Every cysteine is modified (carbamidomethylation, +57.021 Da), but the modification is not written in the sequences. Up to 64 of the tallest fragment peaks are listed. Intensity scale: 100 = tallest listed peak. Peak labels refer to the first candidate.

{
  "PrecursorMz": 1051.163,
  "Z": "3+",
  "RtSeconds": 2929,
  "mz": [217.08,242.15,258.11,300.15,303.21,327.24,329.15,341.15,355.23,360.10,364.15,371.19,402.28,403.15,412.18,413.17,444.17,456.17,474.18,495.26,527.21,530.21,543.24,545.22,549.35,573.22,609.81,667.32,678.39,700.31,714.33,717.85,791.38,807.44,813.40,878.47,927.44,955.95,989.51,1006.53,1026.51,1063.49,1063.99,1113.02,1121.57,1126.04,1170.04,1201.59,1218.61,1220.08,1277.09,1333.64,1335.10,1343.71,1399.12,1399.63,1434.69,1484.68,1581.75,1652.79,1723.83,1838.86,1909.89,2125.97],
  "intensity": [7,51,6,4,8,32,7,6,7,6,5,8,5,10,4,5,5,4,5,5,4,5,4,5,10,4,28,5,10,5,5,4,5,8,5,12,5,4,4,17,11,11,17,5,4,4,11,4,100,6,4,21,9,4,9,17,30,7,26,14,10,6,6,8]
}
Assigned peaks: [(217.08, "internal SE"), (242.15, "b3"), (258.11, "internal ADA"), (300.15, "internal GIE"), (303.21, "y2"), (327.24, "a4"), (329.15, "internal DVN"), (341.15, "internal PDQ"), (355.23, "b4"), (360.10, "internal EDD"), (364.15, "internal FTD"), (371.19, "internal AGIE"), (402.28, "y3"), (403.15, "internal SEAD"), (412.18, "internal PDQA"), (444.17, "internal DDVN"), (456.17, "internal DPDQ"), (495.26, "y8-17^2"), (549.35, "y4"), (609.81, "y10^2"), (667.32, "y11^2"), (678.39, "y5"), (714.33, "b7"), (717.85, "y12^2"), (791.38, "y13^2"), (807.44, "y6"), (813.40, "b8"), (878.47, "y7"), (927.44, "b9"), (989.51, "y8-17"), (1006.53, "y8"), (1026.51, "b10"), (1063.49, "y19^2"), (1063.99, "y19^2+i"), (1113.02, "y20^2"), (1170.04, "y21^2"), (1201.59, "y10-17"), (1218.61, "y10"), (1277.09, "y23^2"), (1333.64, "y11"), (1399.12, "y25^2"), (1399.63, "y25^2+i"), (1434.69, "y12"), (1581.75, "y13"), (1652.79, "y14"), (1723.83, "y15"), (1838.86, "y16"), (1909.89, "y17"), (2125.97, "y19")]
Candidate: LAGIEDDVNVSEADAAFTDPDQAEEFVKR
Reliability: confident, 99%
Mods: none; Calculated monoisotopic mass: 3150.4629 Da; Source protein: Fructose-bisphosphate aldolase (Cthe_0349, A3DCA8); Species: Acetivibrio thermocellus; Measured neutral mass: 3150.467 Da

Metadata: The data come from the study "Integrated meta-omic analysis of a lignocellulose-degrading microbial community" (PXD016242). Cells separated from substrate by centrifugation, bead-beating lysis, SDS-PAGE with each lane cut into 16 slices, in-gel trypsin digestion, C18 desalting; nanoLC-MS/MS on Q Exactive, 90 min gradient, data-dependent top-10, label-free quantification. The sample: organism: SEM1b microbial consortium (Ruminiclostridium thermocellum, Coprothermobacter proteolyticus, Methanothermobacter thermautotrophicus and others); material: cells from culture; medium: spruce cellulose medium; time: 23 h. The digestion used trypsin. Instrument: Q Exactive, HCD.